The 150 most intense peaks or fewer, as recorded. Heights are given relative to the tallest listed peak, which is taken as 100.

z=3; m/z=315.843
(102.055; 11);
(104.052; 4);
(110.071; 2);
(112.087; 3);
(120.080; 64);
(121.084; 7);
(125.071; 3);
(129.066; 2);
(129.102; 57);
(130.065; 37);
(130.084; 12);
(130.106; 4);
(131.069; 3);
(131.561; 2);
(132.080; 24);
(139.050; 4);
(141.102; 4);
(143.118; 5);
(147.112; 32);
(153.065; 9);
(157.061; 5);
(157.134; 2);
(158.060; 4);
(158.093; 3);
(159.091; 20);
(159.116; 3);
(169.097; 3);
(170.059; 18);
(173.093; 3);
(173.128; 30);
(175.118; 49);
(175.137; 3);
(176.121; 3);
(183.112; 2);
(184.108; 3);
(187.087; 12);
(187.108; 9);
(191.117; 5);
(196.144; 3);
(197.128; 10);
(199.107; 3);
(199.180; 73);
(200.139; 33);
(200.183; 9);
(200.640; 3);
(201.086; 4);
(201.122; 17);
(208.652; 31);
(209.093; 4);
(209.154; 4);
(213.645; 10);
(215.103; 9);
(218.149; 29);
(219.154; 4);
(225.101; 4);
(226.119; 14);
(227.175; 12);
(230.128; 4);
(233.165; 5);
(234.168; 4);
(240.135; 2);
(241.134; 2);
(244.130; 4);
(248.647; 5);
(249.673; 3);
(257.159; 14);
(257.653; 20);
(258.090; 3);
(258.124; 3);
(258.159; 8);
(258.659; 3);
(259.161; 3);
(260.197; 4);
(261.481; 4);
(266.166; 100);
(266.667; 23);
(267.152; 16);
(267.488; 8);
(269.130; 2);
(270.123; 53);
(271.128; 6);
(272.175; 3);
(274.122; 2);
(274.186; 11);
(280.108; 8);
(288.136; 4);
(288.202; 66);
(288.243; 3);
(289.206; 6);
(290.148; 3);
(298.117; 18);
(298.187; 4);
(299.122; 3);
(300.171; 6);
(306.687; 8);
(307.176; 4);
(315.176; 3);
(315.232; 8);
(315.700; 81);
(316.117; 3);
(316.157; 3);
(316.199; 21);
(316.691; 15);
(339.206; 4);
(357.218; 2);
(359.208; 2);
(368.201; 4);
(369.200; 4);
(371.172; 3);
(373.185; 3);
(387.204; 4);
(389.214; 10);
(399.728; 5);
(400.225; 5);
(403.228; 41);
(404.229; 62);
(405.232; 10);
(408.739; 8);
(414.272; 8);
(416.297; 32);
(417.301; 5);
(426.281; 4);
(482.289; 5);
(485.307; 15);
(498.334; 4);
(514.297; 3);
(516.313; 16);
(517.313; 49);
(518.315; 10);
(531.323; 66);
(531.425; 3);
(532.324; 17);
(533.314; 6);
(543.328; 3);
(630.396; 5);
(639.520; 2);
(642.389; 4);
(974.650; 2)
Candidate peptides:
#1 EWVDKLR (prob. 0.99)
PTMs: none
Explained intensity: 32%
Backbone bonds with an ion: 6 of 6
Source protein: Bifunctional purine biosynthesis protein ATIC (Atic, G3I1V4)
Species: Cricetulus griseus
Observed mass: 944.507 Da
Explained peaks: {"102.055": "a1", "112.087": "R-NH3 immonium", "158.093": "y1-NH3", "159.091": "W immonium", "175.118": "y1", "176.121": "y1 isotope", "200.139": "y3-NH3++", "200.640": "y3-NH3++ isotope", "208.652": "y3++", "209.154": "y3++ isotope", "257.159": "y4-H2O++", "257.653": "y4-NH3++", "266.166": "y4++", "266.667": "y4++ isotope", "288.136": "a2", "288.202": "y2", "289.206": "y2 isotope", "298.117": "b2-H2O", "299.122": "b2-H2O isotope", "387.204": "a3", "400.225": "y6-NH3++", "408.739": "y6++", "416.297": "y3", "417.301": "y3 isotope", "514.297": "y4-NH3", "531.323": "y4", "532.324": "y4 isotope", "630.396": "y5"}

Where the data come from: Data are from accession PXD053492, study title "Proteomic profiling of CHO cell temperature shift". The sample was taken from Cricetulus griseus. Sample details: strain: CHO-K1 (monoclonal antibody producing); material: cells; medium: SFM-II; treatment: temperature shift to 31 °C. The protease used was trypsin. Instrument: Orbitrap Eclipse, HCD.